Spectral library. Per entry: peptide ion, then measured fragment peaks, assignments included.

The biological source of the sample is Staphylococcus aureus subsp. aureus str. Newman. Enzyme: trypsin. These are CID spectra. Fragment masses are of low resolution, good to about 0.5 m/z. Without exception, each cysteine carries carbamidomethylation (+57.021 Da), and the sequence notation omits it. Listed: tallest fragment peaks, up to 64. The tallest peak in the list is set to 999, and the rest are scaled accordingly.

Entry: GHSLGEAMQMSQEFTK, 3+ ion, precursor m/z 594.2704
[
249.1, 76
391.2, 79
392.3, 172 <b8(2+)>
400.7, 75
426.7, 82
435.8, 99 <y7(2+)>
447.4, 100 <b9-H2O(2+)>
456.3, 264 <b9(2+)>
462.4, 85
481.5, 82
482.5, 83
483.7, 83
490.8, 230
492.2, 77
499.7, 181 <y8(2+)>
521.6, 308 <b10(2+)>
524.4, 98 <y4>
532.6, 81
533.6, 75
551.4, 88
554.6, 79
556.9, 112
558.0, 97
559.2, 161
560.4, 76
562.9, 109
564.2, 97
565.3, 170 <y9(2+) or b11(2+)>
566.4, 113
567.5, 119
569.1, 183
570.1, 120
571.7, 81
573.0, 99
574.0, 143
576.4, 507
577.4, 178
579.3, 76
581.6, 110
582.5, 309
585.1, 443
585.9, 91
649.9, 173
652.3, 282 <b7 or y5>
674.0, 108
698.3, 126
721.4, 999 <y6-H2O>
722.5, 121 <y6-H2O M+1>
725.5, 75
739.4, 419 <y6>
742.6, 86
752.3, 104
765.8, 268
766.5, 198
767.5, 103
771.3, 83
783.3, 404 <b8>
784.1, 107
796.6, 78
797.5, 97
817.9, 235 <b15(2+)>
870.6, 286 <y7>
911.6, 200
998.5, 121 <y8>
]
Conf.: 0.99

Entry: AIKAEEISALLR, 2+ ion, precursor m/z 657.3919
[
288.2, 18 <y2>
301.3, 27
313.3, 23 <b3>
366.4, 43 <b4-H2O>
384.3, 109 <b4>
400.4, 19
401.3, 18
472.5, 58 <y4>
513.4, 59 <b5>
556.8, 79
559.5, 192 <y5>
560.5, 24 <y5 M+1>
564.4, 21
565.5, 999 <y10(2+)>
566.4, 23
571.4, 41
573.3, 28
579.3, 26
600.6, 23
612.7, 20
613.4, 19
621.9, 72
622.6, 27
624.6, 21
626.8, 31
635.0, 57
636.0, 34
638.7, 25
639.7, 204
640.5, 69
642.4, 94 <b6>
643.2, 24 <b6 M+1>
645.4, 43
648.3, 105 <precursor-H2O(2+)>
649.0, 28
672.6, 171 <y6>
690.3, 21
715.1, 25
729.7, 18
737.8, 21
755.5, 89 <b7>
771.7, 86
801.6, 223 <y7>
802.6, 33 <y7 M+1>
830.2, 18
842.5, 31 <b8>
855.8, 21
864.4, 32
865.2, 27
878.8, 34
886.6, 22
887.7, 18
891.2, 27
900.3, 78
930.6, 412 <y8>
931.6, 61 <y8 M+1>
966.6, 38
1001.7, 655 <y9>
1002.7, 74 <y9 M+1>
1026.8, 39 <b10>
1065.7, 23
1129.8, 80 <y10>
1130.9, 21 <y10 M+1>
1139.8, 32 <b11>
]
Conf.: 0.99

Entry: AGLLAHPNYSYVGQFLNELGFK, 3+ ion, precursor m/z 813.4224
[
351.2, 237 <y3>
464.3, 106 <y4>
539.6, 86
568.7, 68
576.8, 108
585.3, 171
585.9, 66
593.5, 204 <y5>
594.4, 246 <b11(2+)>
620.4, 66
626.6, 110 <y11(2+)>
644.2, 346 <b12(2+)>
672.5, 105 <b13(2+)>
681.2, 65
707.5, 542 <y6>
708.5, 132 <y6 M+1>
712.7, 98
727.4, 131
732.3, 105
736.4, 314 <b14(2+)>
737.2, 180
745.0, 68
774.7, 113 <b8>
787.6, 79
792.9, 74
796.0, 254
801.5, 189
820.6, 134 <y7>
841.7, 67
844.4, 73
852.8, 73
866.7, 523 <b16(2+)>
874.6, 85
923.5, 90 <b17(2+)>
924.1, 151
953.9, 63
967.6, 429 <y8>
968.8, 128 <y8 M+1>
979.4, 85
988.0, 185 <b18(2+)>
988.6, 173
1012.5, 64
1018.2, 84
1024.7, 110 <b10>
1031.2, 105
1036.0, 181
1036.7, 161
1044.8, 999 <b19(2+)>
1064.7, 65
1073.4, 295 <b20(2+)>
1085.6, 67
1095.7, 104 <y9>
1135.7, 64 <y10-NH3>
1136.8, 69
1138.0, 101
1146.9, 400 <b21(2+)>
1152.7, 421 <y10>
1153.8, 132 <y10 M+1>
1187.7, 253 <b11>
1188.6, 136 <b11 M+1>
1251.9, 81 <y11>
1286.9, 157 <b12>
1287.8, 74 <b12 M+1>
1343.9, 98 <b13>
]
Conf.: 0.99